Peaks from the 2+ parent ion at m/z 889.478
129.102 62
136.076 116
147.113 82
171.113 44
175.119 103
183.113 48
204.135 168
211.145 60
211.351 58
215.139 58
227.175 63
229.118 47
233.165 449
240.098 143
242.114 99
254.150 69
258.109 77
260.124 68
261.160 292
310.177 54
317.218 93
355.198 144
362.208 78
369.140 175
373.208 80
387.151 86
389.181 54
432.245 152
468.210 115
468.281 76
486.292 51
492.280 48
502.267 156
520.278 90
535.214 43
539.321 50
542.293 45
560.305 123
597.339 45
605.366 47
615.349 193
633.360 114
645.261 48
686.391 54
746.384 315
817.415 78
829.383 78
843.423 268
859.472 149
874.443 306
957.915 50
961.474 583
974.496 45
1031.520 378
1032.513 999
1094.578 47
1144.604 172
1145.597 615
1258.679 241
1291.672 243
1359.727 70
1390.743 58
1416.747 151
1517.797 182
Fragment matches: 147.113 y1 +K, 204.135 y2 +G, 317.218 y3 +L, 432.245 y4 +D, 560.305 y5 +Q, 746.384 y6 +W, 817.415 y7 +A, 874.443 y8 +G, 961.474 y9 +S, 1032.513 y10 +A, 1145.597 y11 +L, 1258.679 y12 +L, 1359.727 y13 +T, 1416.747 y14 +G, 1517.797 y15 +T, 261.160 b2 +FI, 362.208 b3 +T, 520.278 b5 +GT, 633.360 b6 +L, 129.102 y1-18, 542.293 y5-18, 502.267 b5-18, 615.349 b6-18, 233.165 a2, 492.280 a5, 605.366 a6, 171.113 internal LG, 215.139 internal IT, 227.175 internal LL, 229.118 internal DL, 242.114 internal TGT-18, 260.124 internal TGT, 373.208 internal ITGT
Candidate: FITGTLLASGAWQDLGK
Confidence: 0.99
Formula: C82H128N20O24
Calculated monoisotopic mass: 1776.9410 Da
Intensity explained: 66%
Bonds covered: 15 of 16
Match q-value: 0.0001
Another precursor seems to contribute: EQEVFIGDLPLMTER [z=2] - 175.119 y1, 258.109 b2, 387.151 b3, 859.472 y7, 974.496 y8, 1031.520 y9, 1144.604 y10, 1291.672 y11, 1390.743 y12

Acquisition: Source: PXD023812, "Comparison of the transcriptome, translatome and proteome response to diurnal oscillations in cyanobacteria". Source organism: Synechocystis sp. PCC 6803 substr. GT-I. Sample details: strain: PCC 6803 substrain GT-I; material: cells; medium: BG-11; setting: turbidostat photobioreactor, artificial day-night light regime, 7% CO2. The sample was digested using trypsin. Measured on Q Exactive HF (HCD).